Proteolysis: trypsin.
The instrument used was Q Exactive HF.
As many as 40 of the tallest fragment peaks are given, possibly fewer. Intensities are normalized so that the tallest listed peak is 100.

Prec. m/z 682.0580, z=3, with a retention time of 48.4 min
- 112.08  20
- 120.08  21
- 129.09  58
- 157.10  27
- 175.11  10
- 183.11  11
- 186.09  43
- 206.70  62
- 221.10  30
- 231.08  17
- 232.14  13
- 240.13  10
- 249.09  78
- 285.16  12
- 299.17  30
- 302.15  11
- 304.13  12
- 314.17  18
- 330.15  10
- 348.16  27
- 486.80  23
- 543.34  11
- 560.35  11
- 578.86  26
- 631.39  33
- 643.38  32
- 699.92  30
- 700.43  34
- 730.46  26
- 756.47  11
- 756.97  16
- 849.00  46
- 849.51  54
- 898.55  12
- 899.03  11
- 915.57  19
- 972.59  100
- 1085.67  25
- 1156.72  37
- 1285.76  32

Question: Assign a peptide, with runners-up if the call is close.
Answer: M(+15.99)TVGQLIEAIGGKVASLKGR (99%)

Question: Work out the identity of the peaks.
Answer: internal VG = 157.10, a2 = 221.10, b2-H2O = 231.08, b2 = 249.09, internal VGQ = 285.16, internal GQL = 299.17, internal IEA = 314.17, b3-H2O = 330.15, b3 = 348.16, y10 2+ = 486.80, y11 2+ = 543.34, y5 = 560.35, y12 2+ = 578.86, y6 = 631.39, y13 2+ = 643.38, y14 2+ = 699.92, y7 = 730.46, y15 2+ = 756.47, y15 2+ 13C = 756.97, y17 2+ = 849.00, y17 2+ 13C = 849.51, y18 2+ = 898.55, y9 = 915.57, y10 = 972.59, y11 = 1085.67, y12 = 1156.72, y13 = 1285.76